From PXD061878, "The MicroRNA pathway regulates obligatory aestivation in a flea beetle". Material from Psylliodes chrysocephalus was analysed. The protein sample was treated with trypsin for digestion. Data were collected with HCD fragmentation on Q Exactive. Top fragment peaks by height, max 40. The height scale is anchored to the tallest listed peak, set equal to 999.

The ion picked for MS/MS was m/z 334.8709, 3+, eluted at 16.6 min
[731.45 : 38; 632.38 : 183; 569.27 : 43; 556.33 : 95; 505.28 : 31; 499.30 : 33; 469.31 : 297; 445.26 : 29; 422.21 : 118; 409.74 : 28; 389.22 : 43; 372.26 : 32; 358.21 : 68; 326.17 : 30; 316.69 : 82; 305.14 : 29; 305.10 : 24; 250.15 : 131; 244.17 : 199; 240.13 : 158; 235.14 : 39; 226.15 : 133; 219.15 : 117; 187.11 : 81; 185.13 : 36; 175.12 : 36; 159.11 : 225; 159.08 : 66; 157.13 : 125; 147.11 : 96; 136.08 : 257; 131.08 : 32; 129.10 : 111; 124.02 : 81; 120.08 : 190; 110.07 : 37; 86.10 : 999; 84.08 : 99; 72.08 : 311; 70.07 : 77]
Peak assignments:
147.11: y1 +K
244.17: y2 +P
372.26: y3 +K
469.31: y4 +P
632.38: y5 +Y
316.69: y5^2+
731.45: y6 +V
409.74: y7^2+ +S
445.26: y8^2+ +A
185.13: b2 +IA
129.10: y1-H2O
226.15: y2-H2O
157.13: a2
131.08: AS-CO internal
159.08: AS internal
159.11: SV-CO internal
187.11: SV internal
389.22: YPK internal
70.07: imm. P
72.08: imm. V
84.08: imm. K-NH3
86.10: imm. L/I
136.08: imm. Y
Potential peptides:
1. IASVYPKPK (confidence 99%)
Modified residues: none
Calculated monoisotopic mass: 1001.5910 Da
Explained intensity: 74%
Bonds covered: 8 of 8
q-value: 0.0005
Protein match: Malic enzyme (PSYICH_LOCUS2611, A0A9P0CCI7)
Location: 562-570
Organism: Psylliodes chrysocephalus
Measured neutral mass: 1001.591 Da